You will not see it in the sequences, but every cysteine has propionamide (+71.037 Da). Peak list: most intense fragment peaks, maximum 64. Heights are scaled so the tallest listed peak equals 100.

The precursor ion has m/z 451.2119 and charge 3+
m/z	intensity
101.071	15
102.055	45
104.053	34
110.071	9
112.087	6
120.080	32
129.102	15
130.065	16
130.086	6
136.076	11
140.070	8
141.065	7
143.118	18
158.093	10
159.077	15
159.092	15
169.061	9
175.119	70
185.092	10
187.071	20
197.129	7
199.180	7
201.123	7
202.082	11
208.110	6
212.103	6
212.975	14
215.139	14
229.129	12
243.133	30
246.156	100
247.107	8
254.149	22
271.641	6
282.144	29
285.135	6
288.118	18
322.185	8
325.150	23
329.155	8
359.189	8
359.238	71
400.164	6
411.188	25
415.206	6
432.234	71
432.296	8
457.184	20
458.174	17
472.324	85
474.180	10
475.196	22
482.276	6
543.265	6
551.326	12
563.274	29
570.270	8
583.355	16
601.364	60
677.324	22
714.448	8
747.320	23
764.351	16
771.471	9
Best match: QTGMGISNMWAR
Posterior probability: 99%
Modifications: none
Chemical formula: C56H90N18O17S2
Mass error: -2.5 ppm
Matched intensity: 46%
Cleavages seen: 7 of 11
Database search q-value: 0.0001
From protein: Solute carrier family 22 member 8 (SLC22A8, F1MII8)
Residues: 444-455
Precursor neutral mass: 1350.614 Da
Residues whose order the peaks leave open: Q1-G5
Annotation:
* 246.16 = y2+
* 432.23 = y3+
* 175.12 = y1+
* 104.05 = Imm-M
* 563.27 = y4+
* 282.14 = y4++
* 747.32 = y6-NH3+
* 475.20 = b5+
* 677.32 = y5+
* 457.18 = b5-H2O+
* 458.17 = b5-NH3+
* 764.35 = y6+
* 101.07 = a1+
* 159.08 = internal-TG
* 159.09 = Imm-W
* 229.13 = y2-NH3+
* 202.08 = internal-SN
* 158.09 = y1-NH3+
* 570.27 = b6-H2O+
* 141.07 = internal-TG-H2O
* 201.12 = internal-IS
* 415.21 = y3-NH3+
* 400.16 = b4-H2O+
* 208.11 = y3-NH3++
* 112.09 = Imm-R-NH3
* 212.10 = b2-H2O+

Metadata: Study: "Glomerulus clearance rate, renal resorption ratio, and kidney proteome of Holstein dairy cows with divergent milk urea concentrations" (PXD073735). The sample was obtained from Bos taurus. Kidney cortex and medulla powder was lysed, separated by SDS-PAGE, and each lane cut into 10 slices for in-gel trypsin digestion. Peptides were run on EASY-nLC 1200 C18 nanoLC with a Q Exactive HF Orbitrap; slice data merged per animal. Sample details: strain: German Holstein; material: kidney cortex and medulla; medium: total mixed ration, 15% crude protein. Proteolysis was carried out with trypsin. Analysis was carried out on Q Exactive HF.